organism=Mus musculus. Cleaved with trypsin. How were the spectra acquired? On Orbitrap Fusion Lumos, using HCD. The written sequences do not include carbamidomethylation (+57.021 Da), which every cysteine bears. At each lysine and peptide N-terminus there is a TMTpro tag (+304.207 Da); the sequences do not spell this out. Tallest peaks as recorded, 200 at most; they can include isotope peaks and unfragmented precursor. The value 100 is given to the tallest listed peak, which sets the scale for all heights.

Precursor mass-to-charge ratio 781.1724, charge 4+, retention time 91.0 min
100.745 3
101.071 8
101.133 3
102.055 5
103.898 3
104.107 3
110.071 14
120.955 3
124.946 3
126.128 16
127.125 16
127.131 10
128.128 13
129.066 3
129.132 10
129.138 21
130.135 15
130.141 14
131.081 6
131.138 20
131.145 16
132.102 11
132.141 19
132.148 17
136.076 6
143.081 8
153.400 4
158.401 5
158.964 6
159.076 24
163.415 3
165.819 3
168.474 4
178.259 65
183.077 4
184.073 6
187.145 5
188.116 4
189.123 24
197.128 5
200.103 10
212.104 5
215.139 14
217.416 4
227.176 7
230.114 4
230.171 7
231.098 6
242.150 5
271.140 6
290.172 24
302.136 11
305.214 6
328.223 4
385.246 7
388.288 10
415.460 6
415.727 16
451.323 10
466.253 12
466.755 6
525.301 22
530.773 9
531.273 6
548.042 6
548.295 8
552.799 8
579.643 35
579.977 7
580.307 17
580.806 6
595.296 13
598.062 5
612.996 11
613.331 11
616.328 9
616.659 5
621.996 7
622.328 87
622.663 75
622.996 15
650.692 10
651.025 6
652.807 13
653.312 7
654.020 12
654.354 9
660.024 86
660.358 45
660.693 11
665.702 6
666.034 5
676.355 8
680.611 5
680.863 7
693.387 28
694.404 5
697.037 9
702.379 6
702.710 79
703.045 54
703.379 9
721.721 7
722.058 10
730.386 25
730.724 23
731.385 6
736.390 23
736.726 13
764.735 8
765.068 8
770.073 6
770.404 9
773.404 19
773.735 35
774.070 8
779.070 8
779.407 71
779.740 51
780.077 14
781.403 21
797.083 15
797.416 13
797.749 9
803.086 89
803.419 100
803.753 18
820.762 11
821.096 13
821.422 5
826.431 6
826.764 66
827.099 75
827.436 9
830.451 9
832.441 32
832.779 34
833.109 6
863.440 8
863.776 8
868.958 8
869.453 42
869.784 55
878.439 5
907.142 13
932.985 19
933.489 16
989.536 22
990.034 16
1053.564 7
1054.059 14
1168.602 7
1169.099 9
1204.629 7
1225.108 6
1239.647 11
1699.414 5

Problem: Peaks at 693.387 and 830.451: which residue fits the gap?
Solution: Gap 137.064: histidine (H), residue mass 137.059.

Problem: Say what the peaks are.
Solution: 189.12 [y2] | 290.17 [y3] | 525.30 [b2] | 693.39 [b4] | 830.45 [b5] | 415.73 [b5++] | 466.25 [b6++] | 530.77 [b7++] | 595.30 [b8++] | 652.81 [b9++] | 868.96 [b10++] | 579.64 [b10+++] | 932.99 [b11++] | 622.33 [b11+++] | 989.54 [b12++] | 660.02 [b12+++] | 1053.56 [b13++] | 702.71 [b13+++] | 736.39 [b14+++] | 1168.60 [b15++] | 779.41 [b15+++] | 803.09 [b16+++] | 1239.65 [b17++] | 826.76 [b17+++] | 869.45 [b18+++] | 907.14 [b19+++] | 385.25 [y4-H2O] | 131.08 [int. TG-CO] | 143.08 [int. AA] | 159.08 [int. TG] | 187.15 [int. LT-CO] | 197.13 [int. LT-H2O] | 200.10 [int. AQ] | 212.10 [int. QT-H2O] | 215.14 [int. LT] | 227.18 [int. LL] | 230.11 [int. QT] | 231.10 [int. TE] | 242.15 [int. QI] | 271.14 [int. AAQ] | 302.14 [int. TEA] | 328.22 [int. LLT] | 101.07 [imm(Q)] | 102.06 [imm(E)] | 110.07 [imm(H)] | 136.08 [imm(Y)] | 305.21 [tag ion] | 126.13 [reporter ion] | 127.13 [reporter ion] | 127.13 [reporter ion] | 128.13 [reporter ion] | 129.13 [reporter ion] | 129.14 [reporter ion] | 130.14 [reporter ion] | 130.14 [reporter ion] | 131.14 [reporter ion] | 131.15 [reporter ion] | 132.14 [reporter ion] | 132.15 [reporter ion] | 466.76 [b6++ M+1] | 531.27 [b7++ M+1] | 579.98 [b10+++ M+1] | 622.66 [b11+++ M+1] | 623.00 [b11+++ M+2] | 653.31 [b9++ M+1] | 660.36 [b12+++ M+1] | 660.69 [b12+++ M+2] | 703.05 [b13+++ M+1] | 703.38 [b13+++ M+2] | 736.73 [b14+++ M+1] | 779.74 [b15+++ M+1] | 780.08 [b15+++ M+2] | 803.42 [b16+++ M+1] | 803.75 [b16+++ M+2] | 827.10 [b17+++ M+1] | 827.44 [b17+++ M+2] | 869.78 [b18+++ M+1] | 933.49 [b11++ M+1] | 990.03 [b12++ M+1] | 1054.06 [b13++ M+1] | 1169.10 [b15++ M+1]

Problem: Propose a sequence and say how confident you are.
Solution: GYPAHTEEDKQIQTEAAQLLTGL - 0.99

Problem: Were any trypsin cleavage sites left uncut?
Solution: 1 in total, after K10.